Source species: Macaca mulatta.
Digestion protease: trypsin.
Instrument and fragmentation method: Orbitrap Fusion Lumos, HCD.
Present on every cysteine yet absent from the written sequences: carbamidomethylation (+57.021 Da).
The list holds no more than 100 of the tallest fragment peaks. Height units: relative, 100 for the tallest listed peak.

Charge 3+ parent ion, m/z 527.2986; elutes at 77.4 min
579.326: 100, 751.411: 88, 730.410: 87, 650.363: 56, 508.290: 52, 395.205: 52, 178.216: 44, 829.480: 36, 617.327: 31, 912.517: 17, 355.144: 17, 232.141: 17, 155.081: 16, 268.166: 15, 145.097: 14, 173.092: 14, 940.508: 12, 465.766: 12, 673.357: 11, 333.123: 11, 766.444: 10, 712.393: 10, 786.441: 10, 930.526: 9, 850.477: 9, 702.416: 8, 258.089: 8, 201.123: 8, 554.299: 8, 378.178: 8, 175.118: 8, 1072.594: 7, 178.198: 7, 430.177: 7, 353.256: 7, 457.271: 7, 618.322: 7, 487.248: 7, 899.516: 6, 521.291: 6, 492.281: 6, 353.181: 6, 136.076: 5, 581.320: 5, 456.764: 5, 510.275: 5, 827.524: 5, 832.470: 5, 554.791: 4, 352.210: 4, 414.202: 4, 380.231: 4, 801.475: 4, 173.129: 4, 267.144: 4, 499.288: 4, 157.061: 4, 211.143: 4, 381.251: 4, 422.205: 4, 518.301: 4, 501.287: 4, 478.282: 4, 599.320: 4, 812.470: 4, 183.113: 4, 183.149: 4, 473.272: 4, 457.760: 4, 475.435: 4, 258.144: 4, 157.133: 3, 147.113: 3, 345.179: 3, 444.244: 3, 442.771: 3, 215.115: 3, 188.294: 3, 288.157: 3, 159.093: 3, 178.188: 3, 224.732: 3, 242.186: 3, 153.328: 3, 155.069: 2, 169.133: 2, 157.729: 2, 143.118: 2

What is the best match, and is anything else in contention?
KSGLSSGLVTAALYGR - 99%

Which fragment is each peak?
579.33 -> y5, 751.41 -> y7, 730.41 -> b8, 650.36 -> y6, 508.29 -> y4, 395.21 -> y3, 829.48 -> b9, 617.33 -> b7, 912.52 -> b10-H2O, 232.14 -> y2, 155.08 -> int. TA-H2O, 145.10 -> int. TA-CO, 173.09 -> int. TA, 465.77 -> b10^2+, 712.39 -> b8-H2O, 930.53 -> b10, 850.48 -> y8, 702.42 -> a8, 201.12 -> int. LS, 378.18 -> y3-NH3, 175.12 -> y1, 1072.59 -> b12, 521.29 -> prec-H2O^3+, 492.28 -> b11-H2O^2+, 136.08 -> Y immonium, 456.76 -> b10-H2O^2+, 832.47 -> y8-H2O, 173.13 -> int. LS-CO, 501.29 -> b11^2+, 599.32 -> b7-H2O, 183.11 -> int. LS-H2O, 473.27 -> b5, 258.14 -> int. SGL, 345.18 -> int. SGLS, 215.12 -> y2-NH3, 288.16 -> int. LSS

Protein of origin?
Biotinidase (BTD, A0A1D5Q9Y5), residues 553 to 568 (shared; other genes: 1).

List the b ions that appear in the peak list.
b5, b7, b8, b9, b10, b11 and b12.

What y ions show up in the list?
y1, y2, y3, y4, y5, y6, y7 and y8.